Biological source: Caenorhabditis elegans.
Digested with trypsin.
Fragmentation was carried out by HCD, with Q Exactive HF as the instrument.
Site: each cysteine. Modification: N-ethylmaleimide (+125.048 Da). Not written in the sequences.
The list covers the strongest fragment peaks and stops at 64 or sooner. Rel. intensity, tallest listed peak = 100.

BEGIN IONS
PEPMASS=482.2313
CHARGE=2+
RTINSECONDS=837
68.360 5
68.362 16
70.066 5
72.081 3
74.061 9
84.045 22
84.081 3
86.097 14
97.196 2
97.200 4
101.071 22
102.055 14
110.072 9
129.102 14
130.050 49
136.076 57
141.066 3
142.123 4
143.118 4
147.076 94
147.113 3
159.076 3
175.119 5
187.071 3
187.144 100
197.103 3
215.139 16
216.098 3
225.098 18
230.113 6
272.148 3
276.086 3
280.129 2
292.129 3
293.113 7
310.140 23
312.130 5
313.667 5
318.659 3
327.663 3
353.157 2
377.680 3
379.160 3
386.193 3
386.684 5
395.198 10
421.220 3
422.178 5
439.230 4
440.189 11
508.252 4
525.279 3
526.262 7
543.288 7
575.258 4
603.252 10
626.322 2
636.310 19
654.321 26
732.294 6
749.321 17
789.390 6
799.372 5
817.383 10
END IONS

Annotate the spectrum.
74.061: a1 | 84.045: immonium Q-17 | 86.097: immonium L/I | 101.071: immonium Q | 110.072: immonium H | 130.050: y1-17 | 136.076: immonium Y | 147.076: y1 | 187.144: a2 | 197.103: internal SH-28 | 215.139: b2 | 216.098: internal SQ | 225.098: internal SH | 292.129: y2-18 | 293.113: y2-17 | 310.140: y2 | 312.130: internal SHS | 318.659: b6-18^2 | 327.663: b6^2 | 353.157: internal HSQ | 379.160: internal SQY | 421.220: b4-18 | 439.230: b4 | 440.189: internal SHSQ | 508.252: b5-18 | 526.262: b5 | 626.322: a6 | 636.310: b6-18 | 654.321: b6 | 732.294: y6-17 | 749.321: y6 | 789.390: a7 | 799.372: b7-18 | 817.383: b7

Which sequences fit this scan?
TISHSQYQ
ID confidence: secure, 98%